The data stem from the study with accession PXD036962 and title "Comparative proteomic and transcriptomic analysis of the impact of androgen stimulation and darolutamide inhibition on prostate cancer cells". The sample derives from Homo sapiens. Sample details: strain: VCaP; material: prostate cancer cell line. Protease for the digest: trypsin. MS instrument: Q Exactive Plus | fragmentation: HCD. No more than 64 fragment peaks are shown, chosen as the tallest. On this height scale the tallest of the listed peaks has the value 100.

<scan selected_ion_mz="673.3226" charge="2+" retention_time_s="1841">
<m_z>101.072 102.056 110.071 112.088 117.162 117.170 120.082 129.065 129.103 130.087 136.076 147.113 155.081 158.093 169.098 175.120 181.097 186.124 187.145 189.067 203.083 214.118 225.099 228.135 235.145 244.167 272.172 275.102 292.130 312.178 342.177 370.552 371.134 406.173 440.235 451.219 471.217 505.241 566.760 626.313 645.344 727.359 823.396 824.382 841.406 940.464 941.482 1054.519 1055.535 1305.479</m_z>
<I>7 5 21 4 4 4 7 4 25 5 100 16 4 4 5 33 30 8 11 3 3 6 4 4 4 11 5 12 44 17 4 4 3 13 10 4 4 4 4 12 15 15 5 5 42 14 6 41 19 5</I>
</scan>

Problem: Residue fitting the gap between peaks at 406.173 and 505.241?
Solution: Delta = 99.068; match: valine (V) (residue mass 99.068).

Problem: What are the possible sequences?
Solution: YQNVNTWQHR
Probability: 0.99

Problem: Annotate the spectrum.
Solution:
immonium Y 136.08
b2 292.13
y6 841.41
y8 1054.52
y1 175.12
immonium H 110.07
y2 312.18
y5 727.36
y7 940.46
b3 406.17
y4 626.31
b2-NH3 275.10
y3 440.24
internal-NV-CO 186.12
immonium Q 101.07
internal-NV 214.12
y6-H2O 823.40
y6-NH3 824.38
y1-NH3 158.09
immonium R-NH3 112.09
b4 505.24
internal-QNV 342.18

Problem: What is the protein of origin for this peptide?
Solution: Protein O-mannose kinase (POMK, Q9H5K3), residues 169 to 178.

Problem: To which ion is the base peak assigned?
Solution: Identity of m/z 136.076: immonium Y - the immonium ion of tyrosine.

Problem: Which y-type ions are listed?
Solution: y1, y2, y3, y4, y5, y6, y7 and y8.